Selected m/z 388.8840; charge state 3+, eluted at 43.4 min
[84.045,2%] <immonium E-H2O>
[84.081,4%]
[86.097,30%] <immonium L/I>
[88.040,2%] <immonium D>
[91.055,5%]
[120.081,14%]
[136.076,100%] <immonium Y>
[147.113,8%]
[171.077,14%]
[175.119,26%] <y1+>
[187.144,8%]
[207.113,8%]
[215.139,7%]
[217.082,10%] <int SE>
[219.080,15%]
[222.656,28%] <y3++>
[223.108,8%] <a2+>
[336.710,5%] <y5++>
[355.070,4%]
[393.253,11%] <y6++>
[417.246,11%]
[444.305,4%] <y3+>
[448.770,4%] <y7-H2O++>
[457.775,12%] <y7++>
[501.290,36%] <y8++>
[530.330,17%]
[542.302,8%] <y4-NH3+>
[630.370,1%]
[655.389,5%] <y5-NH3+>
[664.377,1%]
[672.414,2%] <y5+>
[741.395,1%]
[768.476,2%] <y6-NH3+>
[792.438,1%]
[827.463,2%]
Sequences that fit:
1. YSEILDLRR | 0.99
Formula: C51H85N15O16
Calculated mass: 1163.6299 Da
Mass error: +0.3 ppm
Intensity explained: 70%
Protein: DNA-directed RNA polymerase I subunit RPA1 (Polr1a, O35134)
Position in protein: 1588-1596
Organism: Mus musculus

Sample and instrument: Source species: Mus musculus. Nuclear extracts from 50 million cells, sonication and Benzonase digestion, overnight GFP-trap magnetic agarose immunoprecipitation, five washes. Experimental condition: material: nuclear extract; extract: GFP-trap immunoprecipitate. Digestion protease: trypsin. Run on Q Exactive HF-X, fragmented with HCD.